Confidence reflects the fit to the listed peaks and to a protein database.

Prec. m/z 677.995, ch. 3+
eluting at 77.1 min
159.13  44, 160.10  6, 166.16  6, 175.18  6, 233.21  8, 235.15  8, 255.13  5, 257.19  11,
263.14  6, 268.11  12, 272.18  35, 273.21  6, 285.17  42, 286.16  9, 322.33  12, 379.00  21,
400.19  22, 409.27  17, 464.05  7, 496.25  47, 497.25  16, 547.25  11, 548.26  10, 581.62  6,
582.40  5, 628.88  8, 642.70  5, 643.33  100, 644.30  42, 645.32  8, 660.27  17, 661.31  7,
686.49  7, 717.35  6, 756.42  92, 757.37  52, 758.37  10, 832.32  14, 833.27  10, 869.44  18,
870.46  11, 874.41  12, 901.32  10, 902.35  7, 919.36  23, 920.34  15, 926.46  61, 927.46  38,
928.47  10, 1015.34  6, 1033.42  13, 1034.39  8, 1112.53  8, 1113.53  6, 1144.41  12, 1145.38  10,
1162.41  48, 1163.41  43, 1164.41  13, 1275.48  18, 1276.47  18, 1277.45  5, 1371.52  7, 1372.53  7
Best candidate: FHDFLGDSWGILFSHPR with an M+1 precursor
Probability correct: 0.45
Other candidates: FHDFLGDSWGILFSHPR[Deamidated] - 0.05; anything else - 0.50
The extra dalton could be deamidation or an isotope peak.
Matched peaks, taking the likeliest candidate:
m/z 643.33: y(5)
m/z 756.42: y(6)
m/z 926.46: y(8)
m/z 757.37: y(6) isotope
m/z 1162.41: b(10)
m/z 496.25: y(4)
m/z 159.13: imm W
m/z 1163.41: b(10) isotope
m/z 285.17: b(2)
m/z 644.30: y(5) isotope
m/z 927.46: y(8) isotope
m/z 272.18: y(2)
m/z 919.36: b(8)
m/z 400.19: b(3)
m/z 379.00: y(6)++
m/z 1275.48: b(11)
m/z 1276.47: b(11) isotope
m/z 869.44: y(7)
m/z 660.27: b(5)
m/z 409.27: y(3)
m/z 497.25: y(4) isotope
m/z 920.34: b(8) isotope
m/z 832.32: b(7)
m/z 268.11: b(2)-NH3
m/z 1144.41: b(10)-H2O
m/z 322.33: y(5)++
m/z 874.41: y(15)++
m/z 547.25: b(4)
m/z 870.46: y(7) isotope
m/z 257.19: a(2)
m/z 901.32: b(8)-H2O
m/z 1145.38: b(10)-H2O isotope
m/z 628.88: y(16)+++
m/z 1112.53: y(9)
m/z 464.05: y(8)++
m/z 661.31: b(5) isotope
m/z 902.35: b(8)-H2O isotope
m/z 1371.52: y(12)
m/z 1113.53: y(9) isotope
m/z 717.35: b(6)
m/z 175.18: y(1)
m/z 255.13: y(2)-NH3

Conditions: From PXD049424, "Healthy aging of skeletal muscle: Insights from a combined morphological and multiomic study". The sample was sourced from Homo sapiens. Experimental condition: material: skeletal muscle biopsy; clinical group: healthy (no neuromuscular disorder); extract: whole tissue protein lysate, tryptic digest. The digest was prepared with trypsin. Spectra from Orbitrap Fusion Lumos, fragmentation method HCD. The fragment scans are low resolution (about ±0.5 m/z).